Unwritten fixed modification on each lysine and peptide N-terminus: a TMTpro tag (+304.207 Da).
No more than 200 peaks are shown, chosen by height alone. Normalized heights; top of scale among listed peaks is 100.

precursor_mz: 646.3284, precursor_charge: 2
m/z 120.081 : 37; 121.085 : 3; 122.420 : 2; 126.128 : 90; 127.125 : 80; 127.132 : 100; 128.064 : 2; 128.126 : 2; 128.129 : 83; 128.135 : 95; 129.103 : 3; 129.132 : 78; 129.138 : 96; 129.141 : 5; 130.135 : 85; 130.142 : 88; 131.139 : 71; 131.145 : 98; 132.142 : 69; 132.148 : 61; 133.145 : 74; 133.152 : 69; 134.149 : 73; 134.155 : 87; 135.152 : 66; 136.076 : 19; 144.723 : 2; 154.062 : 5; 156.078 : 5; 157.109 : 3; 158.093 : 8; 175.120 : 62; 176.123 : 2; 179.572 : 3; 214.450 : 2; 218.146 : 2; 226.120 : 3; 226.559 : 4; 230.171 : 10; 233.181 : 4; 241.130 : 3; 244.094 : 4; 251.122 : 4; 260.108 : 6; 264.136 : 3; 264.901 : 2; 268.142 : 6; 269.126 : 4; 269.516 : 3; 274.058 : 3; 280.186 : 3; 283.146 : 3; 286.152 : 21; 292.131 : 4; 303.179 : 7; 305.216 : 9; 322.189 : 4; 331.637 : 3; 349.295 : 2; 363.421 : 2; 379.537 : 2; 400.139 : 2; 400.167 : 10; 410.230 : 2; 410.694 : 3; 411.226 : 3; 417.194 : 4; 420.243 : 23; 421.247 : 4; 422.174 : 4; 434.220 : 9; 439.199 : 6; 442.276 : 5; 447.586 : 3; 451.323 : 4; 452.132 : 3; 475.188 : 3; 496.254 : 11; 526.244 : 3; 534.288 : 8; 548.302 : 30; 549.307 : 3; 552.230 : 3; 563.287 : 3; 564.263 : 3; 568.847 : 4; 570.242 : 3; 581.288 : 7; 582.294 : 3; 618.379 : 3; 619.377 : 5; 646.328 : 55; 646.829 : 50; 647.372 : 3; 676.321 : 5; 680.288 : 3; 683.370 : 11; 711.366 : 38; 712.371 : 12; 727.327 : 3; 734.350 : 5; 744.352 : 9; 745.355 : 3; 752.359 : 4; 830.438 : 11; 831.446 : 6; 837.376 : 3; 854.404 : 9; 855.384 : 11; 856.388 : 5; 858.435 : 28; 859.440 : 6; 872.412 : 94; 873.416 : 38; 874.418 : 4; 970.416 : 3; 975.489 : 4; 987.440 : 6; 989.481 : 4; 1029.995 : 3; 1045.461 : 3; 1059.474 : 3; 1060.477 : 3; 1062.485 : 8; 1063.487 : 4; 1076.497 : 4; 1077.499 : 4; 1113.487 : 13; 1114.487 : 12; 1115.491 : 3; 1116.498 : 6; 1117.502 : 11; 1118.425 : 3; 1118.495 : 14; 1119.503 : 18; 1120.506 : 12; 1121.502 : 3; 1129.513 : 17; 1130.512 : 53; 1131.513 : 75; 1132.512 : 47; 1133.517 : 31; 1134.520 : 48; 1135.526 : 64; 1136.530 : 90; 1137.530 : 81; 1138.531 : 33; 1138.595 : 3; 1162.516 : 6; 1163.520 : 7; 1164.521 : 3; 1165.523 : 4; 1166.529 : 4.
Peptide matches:
1) DQYFMQR (secure, 99%)
Intensity explained: 70%
Species: Mus musculus
Ions assigned:
m/z 127.132: tag reporter
m/z 131.145: tag reporter
m/z 129.138: tag reporter
m/z 128.135: tag reporter
m/z 872.412: y6
m/z 126.128: tag reporter
m/z 130.142: tag reporter
m/z 134.155: tag reporter
m/z 130.135: tag reporter
m/z 128.129: tag reporter
m/z 127.125: tag reporter
m/z 129.132: tag reporter
m/z 133.145: tag reporter
m/z 134.149: tag reporter
m/z 131.139: tag reporter
m/z 132.142: tag reporter
m/z 133.152: tag reporter
m/z 135.152: tag reporter
m/z 175.120: y1
m/z 132.148: tag reporter
m/z 646.328: precursor^2
m/z 646.829: precursor^2+i
m/z 873.416: y6+i
m/z 711.366: b3
m/z 120.081: imm F
m/z 548.302: b2
m/z 858.435: b4
m/z 420.243: b1
m/z 286.152: y2-17
m/z 136.076: imm Y
m/z 712.371: b3+i
m/z 830.438: a4
m/z 683.370: a3
m/z 855.384: y6-17
m/z 305.216: cleaved tag
m/z 434.220: y3
m/z 744.352: y5
m/z 158.093: y1-17
m/z 581.288: y4
m/z 303.179: y2
m/z 831.446: a4+i
m/z 439.199: int(QYF)
m/z 859.440: b4+i
m/z 129.141: tag reporter
m/z 856.388: y6-17+i
m/z 989.481: b5
m/z 417.194: y3-17
m/z 421.247: b1+i
m/z 874.418: y6+2i
m/z 564.263: y4-17
m/z 121.085: imm F+i
m/z 549.307: b2+i
m/z 745.355: y5+i
m/z 582.294: y4+i
m/z 727.327: y5-17
m/z 157.109: y1-18
m/z 570.242: int(QYFM)
m/z 176.123: y1+i
m/z 128.126: tag reporter

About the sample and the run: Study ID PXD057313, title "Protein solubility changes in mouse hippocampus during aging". The sample material stems from Mus musculus. Proteins were subjected to digestion with trypsin. The spectra come from Orbitrap Exploris 480, and fragmentation was by HCD.